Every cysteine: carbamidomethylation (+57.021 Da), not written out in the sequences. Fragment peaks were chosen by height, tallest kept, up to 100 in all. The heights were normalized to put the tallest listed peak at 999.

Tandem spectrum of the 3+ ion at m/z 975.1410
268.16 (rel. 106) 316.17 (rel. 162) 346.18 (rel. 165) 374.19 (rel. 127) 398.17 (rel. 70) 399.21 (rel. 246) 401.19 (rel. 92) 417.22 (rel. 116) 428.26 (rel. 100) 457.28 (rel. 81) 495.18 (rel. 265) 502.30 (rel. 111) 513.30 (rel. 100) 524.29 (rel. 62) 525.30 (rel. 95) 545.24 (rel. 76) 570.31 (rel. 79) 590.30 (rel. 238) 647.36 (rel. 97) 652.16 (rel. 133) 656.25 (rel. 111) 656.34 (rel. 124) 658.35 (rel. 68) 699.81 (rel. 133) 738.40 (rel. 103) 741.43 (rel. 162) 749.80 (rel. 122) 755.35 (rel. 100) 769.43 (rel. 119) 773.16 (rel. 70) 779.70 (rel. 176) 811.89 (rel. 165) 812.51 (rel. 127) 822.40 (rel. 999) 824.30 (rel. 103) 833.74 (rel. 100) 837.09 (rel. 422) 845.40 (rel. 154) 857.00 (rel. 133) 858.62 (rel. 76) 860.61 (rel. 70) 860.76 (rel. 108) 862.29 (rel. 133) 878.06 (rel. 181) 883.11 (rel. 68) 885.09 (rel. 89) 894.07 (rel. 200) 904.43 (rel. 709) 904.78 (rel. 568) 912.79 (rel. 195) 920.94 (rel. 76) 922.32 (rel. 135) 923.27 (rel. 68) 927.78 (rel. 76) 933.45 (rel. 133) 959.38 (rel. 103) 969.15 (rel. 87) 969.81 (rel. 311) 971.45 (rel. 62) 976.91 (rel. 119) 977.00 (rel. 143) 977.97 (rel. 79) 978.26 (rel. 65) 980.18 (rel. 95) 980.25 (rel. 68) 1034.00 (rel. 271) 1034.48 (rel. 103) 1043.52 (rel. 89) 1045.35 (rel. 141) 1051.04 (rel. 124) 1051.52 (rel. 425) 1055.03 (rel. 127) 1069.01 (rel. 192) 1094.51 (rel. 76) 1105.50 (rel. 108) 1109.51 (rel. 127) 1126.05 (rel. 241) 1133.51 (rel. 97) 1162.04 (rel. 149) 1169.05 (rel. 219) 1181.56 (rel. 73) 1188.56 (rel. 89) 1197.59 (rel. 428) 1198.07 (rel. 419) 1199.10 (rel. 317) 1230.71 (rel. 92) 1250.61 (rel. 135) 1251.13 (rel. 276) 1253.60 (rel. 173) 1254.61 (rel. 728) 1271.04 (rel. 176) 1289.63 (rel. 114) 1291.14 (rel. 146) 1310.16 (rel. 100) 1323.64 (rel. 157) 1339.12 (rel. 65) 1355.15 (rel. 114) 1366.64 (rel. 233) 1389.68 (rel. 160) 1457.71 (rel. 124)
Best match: TLMALGSLAVTKN[Deamidated]DGHYRGDPNWFMK
Match confidence: 0.40
Precursor neutral mass: 2922.401 Da
Ion assignments: {"822.40": "y6", "1069.01": "y18²⁺", "1169.05": "y20²⁺", "1289.63": "y23²⁺", "1355.15": "y24²⁺", "346.18": "b3", "417.22": "b4", "1051.52": "b20²⁺", "1323.64": "b24²⁺", "1133.51": "y9-NH3", "1188.56": "y21-H2O²⁺", "399.21": "b4-H2O", "656.34": "b7-H2O", "769.43": "b8-H2O", "969.15": "precursor-H2O³⁺", "316.17": "int(LMA)"}

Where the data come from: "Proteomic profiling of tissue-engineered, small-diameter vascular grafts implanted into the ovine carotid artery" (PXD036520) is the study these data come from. Sample: Ovis aries. The protease here was trypsin. Analysis was carried out on timsTOF Pro.